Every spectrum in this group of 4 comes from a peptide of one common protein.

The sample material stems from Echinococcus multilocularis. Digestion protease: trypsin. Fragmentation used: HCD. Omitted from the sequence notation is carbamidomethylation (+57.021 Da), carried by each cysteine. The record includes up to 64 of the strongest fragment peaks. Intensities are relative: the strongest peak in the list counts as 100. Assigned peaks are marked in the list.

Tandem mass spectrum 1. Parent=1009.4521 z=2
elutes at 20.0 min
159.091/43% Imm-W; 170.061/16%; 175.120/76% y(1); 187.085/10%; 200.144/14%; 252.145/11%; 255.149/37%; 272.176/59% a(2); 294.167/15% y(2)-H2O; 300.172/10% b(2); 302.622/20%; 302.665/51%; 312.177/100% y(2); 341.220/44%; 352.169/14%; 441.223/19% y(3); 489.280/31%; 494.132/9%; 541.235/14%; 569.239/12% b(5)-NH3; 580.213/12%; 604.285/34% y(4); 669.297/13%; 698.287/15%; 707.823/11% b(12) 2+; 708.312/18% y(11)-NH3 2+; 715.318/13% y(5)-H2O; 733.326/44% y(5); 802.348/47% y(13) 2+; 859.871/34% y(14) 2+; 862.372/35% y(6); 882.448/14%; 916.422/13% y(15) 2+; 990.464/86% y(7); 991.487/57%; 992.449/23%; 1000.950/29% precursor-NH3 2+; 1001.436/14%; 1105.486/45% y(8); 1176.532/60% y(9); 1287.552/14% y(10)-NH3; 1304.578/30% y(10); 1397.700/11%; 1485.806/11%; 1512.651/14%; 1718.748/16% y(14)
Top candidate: WLDGNQQADKEEYEHR, secure

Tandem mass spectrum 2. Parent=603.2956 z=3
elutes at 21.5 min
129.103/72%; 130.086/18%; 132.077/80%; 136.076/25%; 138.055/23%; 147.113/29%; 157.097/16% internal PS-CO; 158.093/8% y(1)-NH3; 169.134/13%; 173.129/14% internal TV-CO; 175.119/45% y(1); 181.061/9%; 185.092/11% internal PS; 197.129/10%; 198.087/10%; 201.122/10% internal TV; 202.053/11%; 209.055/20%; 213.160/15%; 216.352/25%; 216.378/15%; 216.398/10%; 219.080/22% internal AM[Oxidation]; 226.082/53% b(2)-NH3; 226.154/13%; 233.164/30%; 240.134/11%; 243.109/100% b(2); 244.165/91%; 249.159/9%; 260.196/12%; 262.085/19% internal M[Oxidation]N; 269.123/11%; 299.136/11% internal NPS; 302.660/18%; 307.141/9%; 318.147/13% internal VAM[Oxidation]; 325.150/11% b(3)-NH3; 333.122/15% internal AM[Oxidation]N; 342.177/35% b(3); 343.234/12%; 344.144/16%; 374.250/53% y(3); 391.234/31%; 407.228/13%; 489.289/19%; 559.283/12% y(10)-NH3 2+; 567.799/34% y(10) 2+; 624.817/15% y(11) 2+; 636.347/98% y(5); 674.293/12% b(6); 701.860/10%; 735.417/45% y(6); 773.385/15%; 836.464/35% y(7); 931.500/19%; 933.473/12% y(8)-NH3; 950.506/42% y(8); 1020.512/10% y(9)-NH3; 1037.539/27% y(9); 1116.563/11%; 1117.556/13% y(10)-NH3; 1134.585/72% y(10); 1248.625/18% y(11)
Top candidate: NQVAM[Oxidation]NPSNTVFDAKR, secure

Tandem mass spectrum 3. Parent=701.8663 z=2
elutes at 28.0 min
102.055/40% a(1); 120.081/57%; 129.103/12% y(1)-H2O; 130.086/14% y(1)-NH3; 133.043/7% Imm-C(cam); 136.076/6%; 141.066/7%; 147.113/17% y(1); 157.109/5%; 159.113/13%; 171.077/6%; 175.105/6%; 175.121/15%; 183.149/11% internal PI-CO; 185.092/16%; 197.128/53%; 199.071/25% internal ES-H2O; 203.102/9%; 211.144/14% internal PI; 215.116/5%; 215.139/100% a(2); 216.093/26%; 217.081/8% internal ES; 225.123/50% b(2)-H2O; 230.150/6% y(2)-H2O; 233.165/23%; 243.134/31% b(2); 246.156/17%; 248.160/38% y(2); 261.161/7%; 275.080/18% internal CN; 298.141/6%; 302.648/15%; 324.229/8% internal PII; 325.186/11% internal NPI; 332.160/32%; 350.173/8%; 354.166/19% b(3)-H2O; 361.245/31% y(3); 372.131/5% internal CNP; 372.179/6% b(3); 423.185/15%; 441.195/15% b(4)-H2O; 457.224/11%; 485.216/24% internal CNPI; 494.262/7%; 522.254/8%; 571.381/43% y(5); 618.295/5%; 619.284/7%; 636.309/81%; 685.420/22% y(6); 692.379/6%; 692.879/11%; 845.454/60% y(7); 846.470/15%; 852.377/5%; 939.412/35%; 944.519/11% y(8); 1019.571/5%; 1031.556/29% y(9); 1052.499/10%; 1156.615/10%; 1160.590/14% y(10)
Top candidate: ELESVCNPIITK, secure
Another precursor seems to contribute: TTFISTDPSNYR (2+), giving 203.102 b(2); 350.173 b(3); 636.309 y(5); 939.412 y(8); 1052.499 y(9)

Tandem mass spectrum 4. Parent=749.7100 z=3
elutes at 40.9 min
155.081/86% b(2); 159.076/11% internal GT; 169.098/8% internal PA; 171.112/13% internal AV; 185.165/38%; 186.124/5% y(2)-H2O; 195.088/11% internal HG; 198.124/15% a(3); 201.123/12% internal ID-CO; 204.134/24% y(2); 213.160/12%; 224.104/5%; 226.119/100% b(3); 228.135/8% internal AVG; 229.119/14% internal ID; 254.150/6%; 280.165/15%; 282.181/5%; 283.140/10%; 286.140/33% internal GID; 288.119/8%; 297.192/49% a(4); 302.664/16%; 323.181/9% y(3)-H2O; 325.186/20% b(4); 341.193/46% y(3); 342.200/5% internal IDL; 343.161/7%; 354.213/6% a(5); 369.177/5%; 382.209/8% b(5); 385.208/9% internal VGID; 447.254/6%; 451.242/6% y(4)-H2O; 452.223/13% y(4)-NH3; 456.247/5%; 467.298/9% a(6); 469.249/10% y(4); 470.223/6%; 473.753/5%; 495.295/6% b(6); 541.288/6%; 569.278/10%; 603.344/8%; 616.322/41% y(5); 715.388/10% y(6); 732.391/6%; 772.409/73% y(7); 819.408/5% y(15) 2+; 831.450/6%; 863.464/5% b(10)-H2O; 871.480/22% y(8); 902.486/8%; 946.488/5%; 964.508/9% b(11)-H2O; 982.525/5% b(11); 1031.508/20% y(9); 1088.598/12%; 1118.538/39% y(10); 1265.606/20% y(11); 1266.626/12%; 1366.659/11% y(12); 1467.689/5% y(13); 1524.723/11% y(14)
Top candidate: GPAVGIDLGTTFSCVGVFQHGK, secure

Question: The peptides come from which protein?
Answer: Heat shock 70 kDa protein 4 (EmuJ_001085400, A0A068YEZ5).

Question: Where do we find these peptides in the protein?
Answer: GPAVGIDLGTTFSCVGVFQHGK (4-25), NQVAMNPSNTVFDAKR (57-72), WLDGNQQADKEEYEHR (581-596), ELESVCNPIITK (599-610).

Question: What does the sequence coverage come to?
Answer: 66 of the 651 residues, or 10%.